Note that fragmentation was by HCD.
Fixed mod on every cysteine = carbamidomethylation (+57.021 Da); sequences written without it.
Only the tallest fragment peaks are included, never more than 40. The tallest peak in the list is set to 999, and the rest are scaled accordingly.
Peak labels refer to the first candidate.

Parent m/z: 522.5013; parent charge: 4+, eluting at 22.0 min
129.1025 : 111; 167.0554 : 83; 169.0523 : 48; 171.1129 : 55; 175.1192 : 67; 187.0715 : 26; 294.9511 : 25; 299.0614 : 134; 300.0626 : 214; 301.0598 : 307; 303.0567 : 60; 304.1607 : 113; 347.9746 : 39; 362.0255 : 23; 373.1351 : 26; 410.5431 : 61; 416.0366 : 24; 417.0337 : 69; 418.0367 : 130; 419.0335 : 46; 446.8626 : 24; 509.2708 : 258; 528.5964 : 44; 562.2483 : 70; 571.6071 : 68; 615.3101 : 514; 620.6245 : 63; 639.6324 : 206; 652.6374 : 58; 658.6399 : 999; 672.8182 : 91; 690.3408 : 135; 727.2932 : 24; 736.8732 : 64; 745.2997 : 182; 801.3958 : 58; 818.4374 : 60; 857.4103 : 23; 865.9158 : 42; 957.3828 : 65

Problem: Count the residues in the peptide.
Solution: 18 residues.

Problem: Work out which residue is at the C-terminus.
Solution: Arginine, written R.

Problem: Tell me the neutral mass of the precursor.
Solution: The m/z less the proton mass (1.00728), all multiplied by 4, is 2085.976 Da.

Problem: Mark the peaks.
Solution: 175.1192 (y1 +R) | 304.1607 (y2 +E) | 562.2483 (y4 +EE) | 690.3408 (y5 +K) | 818.4374 (y6 +K) | 509.2708 (y8 2+ +AQ) | 615.3101 (y10 2+ +PD) | 410.5431 (y10 3+) | 672.8182 (y11 2+ +D) | 736.8732 (y12 2+ +K) | 801.3958 (y13 2+ +E) | 865.9158 (y14 2+ +E) | 620.6245 (y15 3+ +E) | 639.6324 (y16 3+ +G) | 658.6399 (y17 3+ +G) | 171.1129 (b2 +LG) | 857.4103 (y14-NH3 2+) | 187.0715 (GE internal) | 373.1351 (GGEE internal)

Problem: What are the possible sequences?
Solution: LGGEEEKDPDAQKKEEER
ID confidence: 99%

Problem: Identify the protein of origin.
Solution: Complexin-2 (CPLX2, Q6PUV4), residues 20 to 37.

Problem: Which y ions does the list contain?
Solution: y1, y2, y4, y5, y6, y8, y10, y11, y12, y13, y14, y15, y16 and y17.

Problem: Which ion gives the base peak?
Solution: The peak at m/z 658.6399 is the ion y17 3+, which here means the last 17 residues (GGEEEKDPDAQKKEEER), charge 3+.